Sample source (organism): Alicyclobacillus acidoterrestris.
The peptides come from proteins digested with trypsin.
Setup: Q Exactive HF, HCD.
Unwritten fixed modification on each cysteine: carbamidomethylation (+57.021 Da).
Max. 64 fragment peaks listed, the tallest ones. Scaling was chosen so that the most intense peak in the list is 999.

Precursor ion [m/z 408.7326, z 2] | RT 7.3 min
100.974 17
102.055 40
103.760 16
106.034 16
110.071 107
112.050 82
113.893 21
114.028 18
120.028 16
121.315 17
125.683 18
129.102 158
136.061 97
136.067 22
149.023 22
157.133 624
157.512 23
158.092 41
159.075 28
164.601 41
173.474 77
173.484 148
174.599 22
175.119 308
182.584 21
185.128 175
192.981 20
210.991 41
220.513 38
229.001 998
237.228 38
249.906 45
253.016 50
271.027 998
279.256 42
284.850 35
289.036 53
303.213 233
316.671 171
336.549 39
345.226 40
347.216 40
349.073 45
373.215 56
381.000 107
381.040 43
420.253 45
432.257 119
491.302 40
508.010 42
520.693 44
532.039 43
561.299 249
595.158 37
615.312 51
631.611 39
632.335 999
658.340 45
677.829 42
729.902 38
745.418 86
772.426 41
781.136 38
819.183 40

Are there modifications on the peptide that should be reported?
No modification to report.

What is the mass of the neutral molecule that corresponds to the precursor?
The calculation (m/z − 1.00728) × 2 returns 815.451 Da.

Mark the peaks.
102.055 E immonium, 157.133 a2, 158.092 y1-NH3, 175.119 y1, 185.128 b2, 303.213 y2, 316.671 y5++, 373.215 y6++, 432.257 y3, 561.299 y4, 615.312 y5-NH3, 632.335 y5, 745.418 y6

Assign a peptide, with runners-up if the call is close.
ALAEEKR [very high]

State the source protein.
Elongation factor G (fusA, T0BZT0), residues 205 to 211.

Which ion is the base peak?
m/z 632.335 is identified as y5, representing the last 5 residues (AEEKR), charge 1+.